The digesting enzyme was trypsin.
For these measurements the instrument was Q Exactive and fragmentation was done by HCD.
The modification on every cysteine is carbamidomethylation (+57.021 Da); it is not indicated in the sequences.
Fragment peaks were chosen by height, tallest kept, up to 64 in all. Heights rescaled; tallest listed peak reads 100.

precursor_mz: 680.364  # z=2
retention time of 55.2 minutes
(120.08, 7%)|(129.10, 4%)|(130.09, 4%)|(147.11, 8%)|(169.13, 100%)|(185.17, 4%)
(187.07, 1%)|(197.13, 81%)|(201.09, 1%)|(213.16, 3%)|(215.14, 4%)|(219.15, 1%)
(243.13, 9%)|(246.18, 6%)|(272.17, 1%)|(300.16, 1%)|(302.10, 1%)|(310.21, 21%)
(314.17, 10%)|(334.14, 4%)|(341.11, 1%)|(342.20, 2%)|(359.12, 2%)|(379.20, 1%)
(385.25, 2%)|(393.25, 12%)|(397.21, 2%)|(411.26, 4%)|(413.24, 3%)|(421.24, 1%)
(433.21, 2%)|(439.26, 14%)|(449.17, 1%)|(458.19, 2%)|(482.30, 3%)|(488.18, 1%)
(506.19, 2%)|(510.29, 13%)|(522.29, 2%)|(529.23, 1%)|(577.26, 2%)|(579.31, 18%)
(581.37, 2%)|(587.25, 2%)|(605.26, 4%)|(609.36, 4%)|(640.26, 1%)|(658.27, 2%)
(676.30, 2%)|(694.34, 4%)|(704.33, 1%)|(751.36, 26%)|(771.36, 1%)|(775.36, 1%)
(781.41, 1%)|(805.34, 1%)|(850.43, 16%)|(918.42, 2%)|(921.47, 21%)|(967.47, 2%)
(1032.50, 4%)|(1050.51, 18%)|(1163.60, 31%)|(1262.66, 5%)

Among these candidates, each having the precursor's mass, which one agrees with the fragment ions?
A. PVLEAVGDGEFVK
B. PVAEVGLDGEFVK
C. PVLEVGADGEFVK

Answer: A

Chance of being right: 0.99
Peak identities: a2 at 169.13, b2 at 197.13, y11 at 1163.60, y7 at 751.36, y9 at 921.47, b3 at 310.21, y5 at 579.31, y10 at 1050.51, y8 at 850.43, b4 at 439.26, b5 at 510.29, y3 at 393.25, internal LEA at 314.17, internal LE at 243.13, y1 at 147.11, imm(F) at 120.08, y2 at 246.18, y12 at 1262.66, internal LE-CO at 215.14, a4 at 411.26, y1-NH3 at 130.09, y6 at 694.34, y1-H2O at 129.10, internal GEF at 334.14, y10-H2O at 1032.50, b6 at 609.36, internal VL-CO at 185.17, a5 at 482.30, internal VLEA at 413.24, internal VL at 213.16, internal GDGE at 359.12, b10 at 967.47, y4 at 522.29, internal GEFV at 433.21, internal VLE at 342.20, a6 at 581.37, internal GE at 187.07, internal EA at 201.09, internal DGE at 302.10, internal DGEF at 449.17, b4-H2O at 421.24, b8 at 781.41, internal EAV at 300.16